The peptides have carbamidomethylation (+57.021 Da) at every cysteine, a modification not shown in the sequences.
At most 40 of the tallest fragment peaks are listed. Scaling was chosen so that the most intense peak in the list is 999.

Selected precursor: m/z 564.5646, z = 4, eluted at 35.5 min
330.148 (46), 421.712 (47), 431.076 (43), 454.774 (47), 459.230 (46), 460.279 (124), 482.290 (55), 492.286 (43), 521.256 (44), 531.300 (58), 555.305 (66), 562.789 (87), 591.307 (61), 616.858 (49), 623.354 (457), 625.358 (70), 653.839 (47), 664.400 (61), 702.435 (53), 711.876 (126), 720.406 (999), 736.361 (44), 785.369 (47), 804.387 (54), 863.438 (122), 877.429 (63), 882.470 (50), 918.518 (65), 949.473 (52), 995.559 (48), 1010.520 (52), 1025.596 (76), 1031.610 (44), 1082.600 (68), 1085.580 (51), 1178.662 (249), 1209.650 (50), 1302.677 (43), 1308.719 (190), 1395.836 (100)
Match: AKVFKDVFLEMNIPYSVVR
P(correct): 0.90
Other contenders: none
Modifications: none
Formula: C106H167N25O27S
Precursor error: +4.8 ppm
Cleavages seen: 5 of 18
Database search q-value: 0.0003
Protein: Complement C5 (C5, P01031)
Position in protein: 817-835
Protein's organism: Homo sapiens
Order not shown by the fragments: A1-M11, S16-R19
Fragment assignments:
460.28  y4
623.35  y5
720.41  y6
1308.72  b11
711.88  b12^2+
1302.68  y11-H2O
918.52  b8-NH3
1031.61  b9-NH3

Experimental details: The sample is from Homo sapiens. The protein sample was treated with trypsin for digestion. The mass spectrometer was maXis.